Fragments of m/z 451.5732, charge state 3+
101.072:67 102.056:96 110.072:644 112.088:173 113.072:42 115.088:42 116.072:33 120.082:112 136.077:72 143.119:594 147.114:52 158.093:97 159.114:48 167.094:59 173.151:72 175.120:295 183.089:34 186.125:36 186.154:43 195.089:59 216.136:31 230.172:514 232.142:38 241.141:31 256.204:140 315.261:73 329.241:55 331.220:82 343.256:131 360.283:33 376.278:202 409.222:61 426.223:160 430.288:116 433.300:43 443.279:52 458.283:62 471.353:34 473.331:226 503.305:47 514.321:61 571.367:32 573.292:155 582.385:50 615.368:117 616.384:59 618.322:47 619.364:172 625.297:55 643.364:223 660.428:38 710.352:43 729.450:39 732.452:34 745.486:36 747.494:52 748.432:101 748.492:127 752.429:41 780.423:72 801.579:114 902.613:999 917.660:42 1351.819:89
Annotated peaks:
- 175.120: y1
- 232.142: y2
- 426.223: y4
- 573.292: y5
- 710.352: y6
- 343.256: b1
- 514.321: b4
- 643.364: b5
- 780.423: b6
- 158.093: y1-NH3
- 315.261: a1
- 615.368: a5
- 752.429: a6
- 102.056: E immonium
- 110.072: H immonium
- 112.088: R-NH3 immonium
- 120.082: F immonium
- 230.172: cleaved tag
Best match: [TMT6plex]-LGGGEHFGHGR [confident, 99%]
Calculated monoisotopic mass: 1351.6948 Da | Share of listed intensity explained: 40% | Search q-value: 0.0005 | From protein: DUF3300 domain-containing protein (H16_B2076, Q0JZG6) | Organism: Cupriavidus necator | Precursor neutral mass: 1351.698 Da | Order taken from the database: G8-H9

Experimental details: The sample was prepared from Cupriavidus necator H16. Sample conditions: strain: H16; material: cells. The digest was prepared with trypsin. Measured on Q Exactive. Peaks come from MaxQuant's processed lists, in which most multiply charged fragments are given as 1+.